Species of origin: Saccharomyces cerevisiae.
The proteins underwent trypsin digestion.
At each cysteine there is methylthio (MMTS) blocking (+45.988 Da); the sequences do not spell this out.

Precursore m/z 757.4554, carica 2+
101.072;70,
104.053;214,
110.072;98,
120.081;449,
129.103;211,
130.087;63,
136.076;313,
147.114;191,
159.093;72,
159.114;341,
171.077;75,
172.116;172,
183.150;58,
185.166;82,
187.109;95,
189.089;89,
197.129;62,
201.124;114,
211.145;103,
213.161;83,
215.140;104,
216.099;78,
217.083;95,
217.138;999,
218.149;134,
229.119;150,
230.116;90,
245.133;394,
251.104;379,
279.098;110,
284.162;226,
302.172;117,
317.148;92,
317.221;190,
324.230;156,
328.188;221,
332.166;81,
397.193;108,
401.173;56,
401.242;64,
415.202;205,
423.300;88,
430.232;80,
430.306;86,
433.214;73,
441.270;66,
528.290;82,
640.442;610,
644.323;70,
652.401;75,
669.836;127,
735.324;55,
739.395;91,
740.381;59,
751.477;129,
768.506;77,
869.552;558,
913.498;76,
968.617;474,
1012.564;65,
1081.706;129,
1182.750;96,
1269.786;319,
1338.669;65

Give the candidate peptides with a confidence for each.
1. MISTLVTQPLIVAK, probability 99%

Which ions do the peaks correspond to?
147.11 y1+; 218.15 y2+; 317.22 y3+; 430.31 y4+; 640.44 y6+; 768.51 y7+; 869.55 y8+; 968.62 y9+; 1081.71 y10+; 1182.75 y11+; 1269.79 y12+; 245.13 b2+; 332.17 b3+; 433.21 b4+; 129.10 y1-H2O+; 130.09 y1-NH3+; 201.12 y2-NH3+; 751.48 y7-NH3+; 415.20 b4-H2O+; 528.29 b5-H2O+; 217.14 a2+; 171.08 int(ST-H2O); 183.15 int(PL-CO); 185.17 int(LV-CO); 189.09 int(ST); 197.13 int(TL-H2O); 211.15 int(PL); 213.16 int(LV); 215.14 int(TL); 230.12 int(TQ); 284.16 int(IST-H2O); 302.17 int(IST); 324.23 int(PLI); 401.24 int(STLV); 423.30 int(PLIV); 101.07 imm(Q); 104.05 imm(M)

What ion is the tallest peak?
The ion at m/z 217.138 is a2+, corresponding to the first 2 residues (MI), charge 1+, minus CO.

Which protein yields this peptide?
Peroxisomal adenine nucleotide transporter 1 (ANT1, Q06497), residues 234 to 247.

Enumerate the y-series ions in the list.
y1, y2, y3, y4, y6, y7, y8, y9, y10, y11 and y12.

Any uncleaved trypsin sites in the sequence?
No missed sites.